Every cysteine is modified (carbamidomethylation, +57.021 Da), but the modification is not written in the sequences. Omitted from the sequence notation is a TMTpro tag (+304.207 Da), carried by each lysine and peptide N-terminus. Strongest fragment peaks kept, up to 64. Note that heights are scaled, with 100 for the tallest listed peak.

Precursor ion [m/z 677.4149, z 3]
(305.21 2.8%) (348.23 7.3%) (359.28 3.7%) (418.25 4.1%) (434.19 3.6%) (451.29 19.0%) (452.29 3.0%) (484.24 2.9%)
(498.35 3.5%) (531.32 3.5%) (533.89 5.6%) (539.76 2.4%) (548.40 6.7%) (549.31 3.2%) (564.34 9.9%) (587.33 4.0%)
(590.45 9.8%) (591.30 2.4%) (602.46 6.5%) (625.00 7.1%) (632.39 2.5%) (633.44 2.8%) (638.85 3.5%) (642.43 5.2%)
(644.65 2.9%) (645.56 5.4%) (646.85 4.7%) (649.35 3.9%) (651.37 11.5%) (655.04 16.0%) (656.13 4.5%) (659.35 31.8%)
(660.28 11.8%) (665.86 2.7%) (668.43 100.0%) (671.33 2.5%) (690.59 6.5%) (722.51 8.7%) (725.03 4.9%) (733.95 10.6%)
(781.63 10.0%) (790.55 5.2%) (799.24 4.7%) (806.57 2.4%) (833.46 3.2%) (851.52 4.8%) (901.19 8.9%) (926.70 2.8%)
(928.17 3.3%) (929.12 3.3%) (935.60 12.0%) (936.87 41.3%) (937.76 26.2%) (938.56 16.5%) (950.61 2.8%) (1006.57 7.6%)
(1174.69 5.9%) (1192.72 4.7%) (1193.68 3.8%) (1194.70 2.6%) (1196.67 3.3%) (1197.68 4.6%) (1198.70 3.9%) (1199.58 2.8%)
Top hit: EKEALEASIK
Reliability: 99%
Next best: none close
PTMs: only the fixed ones
Chemical formula: C72[13C]21H159N15[15N]6O27
Calculated monoisotopic mass: 2029.2241 Da
Matched intensity: 21%
Species: Homo sapiens
Neutral mass: 2029.223 Da
Order not shown by the fragments: E1-L5
Annotated peaks:
* 451.29 = y1
* 655.04 = b6++
* 651.37 = y3
* 733.95 = b8++
* 781.63 = b9-H2O++
* 564.34 = y2
* 590.45 = b5++
* 722.51 = y4
* 690.59 = b7++
* 851.52 = y5
* 452.29 = y1 13C
* 633.44 = y3-H2O

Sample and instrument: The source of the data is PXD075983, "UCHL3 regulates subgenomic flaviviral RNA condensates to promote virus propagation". The sample analysed here came from Homo sapiens. The study asks which host proteins associate with Zika virus subgenomic flaviviral RNA (sfRNA) during infection. HEK293 cells expressing a BoxB-tagged sfRNA or a control RNA motif together with the BASU biotin ligase were infected with Zika virus or mock-infected, and biotinylated proteins were captured on streptavidin and quantified by isobaric-labelled LC-MS/MS. Sample details: strain: HEK293; material: streptavidin pulldown of cell lysate; extract: biotinylated proteins (BASU proximity labelling, streptavidin enrichment); mixed conditions: ZIKV sfRNA-BoxB or control RNA motif, Zika virus or mock infection. Enzyme: trypsin. Fragmentation was carried out by CID, with Q Exactive HF as the instrument. Fragment masses are of low resolution, good to about 0.5 m/z.